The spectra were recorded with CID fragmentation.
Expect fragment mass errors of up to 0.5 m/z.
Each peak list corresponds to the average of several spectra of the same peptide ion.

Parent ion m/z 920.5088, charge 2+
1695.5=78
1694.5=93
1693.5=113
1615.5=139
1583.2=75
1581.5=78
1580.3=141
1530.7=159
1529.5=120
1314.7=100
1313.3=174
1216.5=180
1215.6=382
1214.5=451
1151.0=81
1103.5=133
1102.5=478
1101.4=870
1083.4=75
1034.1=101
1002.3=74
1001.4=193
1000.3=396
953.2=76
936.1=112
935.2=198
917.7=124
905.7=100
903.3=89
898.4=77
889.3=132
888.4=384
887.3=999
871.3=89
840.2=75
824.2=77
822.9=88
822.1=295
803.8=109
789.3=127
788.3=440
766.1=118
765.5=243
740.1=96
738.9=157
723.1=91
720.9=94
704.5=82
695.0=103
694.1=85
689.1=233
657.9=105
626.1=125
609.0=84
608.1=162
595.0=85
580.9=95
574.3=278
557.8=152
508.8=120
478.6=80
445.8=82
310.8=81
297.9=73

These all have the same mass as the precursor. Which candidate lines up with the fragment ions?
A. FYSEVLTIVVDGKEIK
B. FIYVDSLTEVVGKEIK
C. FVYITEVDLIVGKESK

Candidate A: FYSEVLTIVVDGKEIK.

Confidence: very strong
Annotation:
b(2): 310.8
b(4)-H2O: 508.8
y(5): 574.3
b(5)-H2O: 608.1
b(5)-H2O isotope: 609.0
b(5): 626.1
y(6): 689.1
b(6): 738.9
b(6) isotope: 740.1
y(14)++: 765.5
y(7): 788.3
y(7) isotope: 789.3
b(7)-H2O: 822.1
b(7)-H2O isotope: 822.9
b(7): 840.2
y(8): 887.3
y(8) isotope: 888.4
b(8)-H2O: 935.2
b(8)-H2O isotope: 936.1
b(8): 953.2
y(9): 1000.3
y(9) isotope: 1001.4
y(10)-H2O: 1083.4
y(10): 1101.4
y(10) isotope: 1102.5
y(11): 1214.5
y(11) isotope: 1215.6
y(14): 1529.5
b(15): 1693.5
b(15) isotope: 1694.5